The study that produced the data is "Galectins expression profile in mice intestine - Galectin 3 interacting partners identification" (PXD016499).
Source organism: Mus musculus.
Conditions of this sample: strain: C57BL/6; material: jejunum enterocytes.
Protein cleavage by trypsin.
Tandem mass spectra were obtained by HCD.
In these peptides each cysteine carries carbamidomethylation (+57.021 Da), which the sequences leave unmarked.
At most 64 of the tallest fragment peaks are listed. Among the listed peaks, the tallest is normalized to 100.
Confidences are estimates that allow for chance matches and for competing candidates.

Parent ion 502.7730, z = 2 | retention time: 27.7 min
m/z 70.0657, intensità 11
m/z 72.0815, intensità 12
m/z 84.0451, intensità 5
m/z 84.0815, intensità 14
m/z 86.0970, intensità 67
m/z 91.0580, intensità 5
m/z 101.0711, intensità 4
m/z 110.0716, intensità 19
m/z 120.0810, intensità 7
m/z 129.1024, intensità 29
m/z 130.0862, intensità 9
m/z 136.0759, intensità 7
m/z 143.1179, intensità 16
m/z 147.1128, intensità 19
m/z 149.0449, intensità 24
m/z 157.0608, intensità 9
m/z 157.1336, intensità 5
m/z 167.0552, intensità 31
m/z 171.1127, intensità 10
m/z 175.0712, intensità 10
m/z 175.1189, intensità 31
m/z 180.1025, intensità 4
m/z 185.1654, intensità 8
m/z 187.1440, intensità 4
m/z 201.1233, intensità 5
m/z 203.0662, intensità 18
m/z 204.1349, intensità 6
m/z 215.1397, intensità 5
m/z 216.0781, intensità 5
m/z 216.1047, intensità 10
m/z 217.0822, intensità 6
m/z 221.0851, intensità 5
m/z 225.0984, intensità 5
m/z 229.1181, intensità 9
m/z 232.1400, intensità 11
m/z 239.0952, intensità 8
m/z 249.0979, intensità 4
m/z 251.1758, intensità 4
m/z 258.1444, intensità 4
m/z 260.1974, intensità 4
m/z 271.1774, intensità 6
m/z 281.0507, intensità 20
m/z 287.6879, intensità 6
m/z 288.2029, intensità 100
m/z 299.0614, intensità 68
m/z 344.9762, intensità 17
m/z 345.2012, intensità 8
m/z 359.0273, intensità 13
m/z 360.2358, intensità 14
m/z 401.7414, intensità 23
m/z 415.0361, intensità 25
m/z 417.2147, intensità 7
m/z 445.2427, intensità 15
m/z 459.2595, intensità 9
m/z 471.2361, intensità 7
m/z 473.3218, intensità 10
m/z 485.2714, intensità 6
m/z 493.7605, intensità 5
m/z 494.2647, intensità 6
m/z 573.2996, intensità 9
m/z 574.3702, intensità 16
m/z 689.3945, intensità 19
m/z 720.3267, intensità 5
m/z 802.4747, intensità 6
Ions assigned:
immonium K-17 84.0815
immonium L/I 86.0970
a2 175.0712
y1 175.1189
b2 203.0662
y2 232.1400
y5^2 287.6879
y6^2 345.2012
y3 360.2358
y7^2 401.7414
y8^2 459.2595
y4 473.3218
prec-18^2 493.7605
prec-17^2 494.2647
y5 574.3702
y6 689.3945
y7 802.4747
Putative IDs:
1) SDLDTLKGR 99%
PTMs: none
Formula: C41H73N13O16
Calculated mass: 1003.5298 Da
Share of listed intensity explained: 31%
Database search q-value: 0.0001
Source protein: Triokinase/FMN cyclase (Tkfc, Q8VC30)
Stretches of unproven order: none